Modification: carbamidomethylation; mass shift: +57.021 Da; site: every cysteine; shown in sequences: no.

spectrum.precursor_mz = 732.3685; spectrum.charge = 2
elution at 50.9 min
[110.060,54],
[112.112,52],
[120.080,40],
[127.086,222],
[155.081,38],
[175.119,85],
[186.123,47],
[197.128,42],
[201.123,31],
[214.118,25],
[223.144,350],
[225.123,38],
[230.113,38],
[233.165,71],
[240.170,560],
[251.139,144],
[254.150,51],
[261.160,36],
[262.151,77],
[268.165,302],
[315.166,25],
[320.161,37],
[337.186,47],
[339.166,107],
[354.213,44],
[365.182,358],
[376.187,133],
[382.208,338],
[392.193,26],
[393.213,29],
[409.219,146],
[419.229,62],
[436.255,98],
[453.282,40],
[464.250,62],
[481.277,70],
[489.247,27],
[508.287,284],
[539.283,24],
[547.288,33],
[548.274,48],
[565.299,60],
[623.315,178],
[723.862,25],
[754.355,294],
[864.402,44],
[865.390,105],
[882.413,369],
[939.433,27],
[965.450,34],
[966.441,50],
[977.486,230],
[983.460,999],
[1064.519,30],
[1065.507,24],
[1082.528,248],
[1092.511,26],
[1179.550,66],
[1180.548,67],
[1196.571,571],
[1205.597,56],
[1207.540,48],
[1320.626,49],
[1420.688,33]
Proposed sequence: [Delta:H(2)C(2)]-QLNVTQMDVFSR
Probability: 75%
Not ruled out: none close
Neutral mass: 1462.722 Da
Peak annotations:
mz,ion
983.460,y8
1196.571,y10
240.170,a2
882.413,y7
365.182,b3-NH3
382.208,b3
268.165,b2
754.355,y6
508.287,y4
1082.528,y9
127.086,a1
623.315,y5
409.219,y3
251.139,b2-NH3
865.390,y7-NH3
175.119,y1
262.151,y2
481.277,b4
1180.548,y10-NH3 isotope
1179.550,y10-NH3
464.250,b4-NH3
565.299,b5-NH3
966.441,y8-NH3
186.123,int NV-CO
354.213,a3
864.402,y7-H2O
120.080,Imm-F
453.282,a4
230.113,int TQ
155.081,b1
965.450,y8-H2O
201.123,int VT
1064.519,y9-H2O
392.193,y3-NH3
214.118,int NV
315.166,int NVT
723.862,prec-NH3++
1065.507,y9-NH3

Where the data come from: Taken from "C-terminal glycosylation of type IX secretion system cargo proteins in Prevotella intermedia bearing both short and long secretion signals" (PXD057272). Organism(s): Prevotella intermedia ATCC 25611 = DSM 20706. Recorded for this sample: strain: ATCC 25611; medium: brain-heart infusion and tryptic soy broth with hemin, vitamin K and cysteine; time: 24 h growth. Digested with trypsin. Acquired on Orbitrap Fusion Lumos with HCD.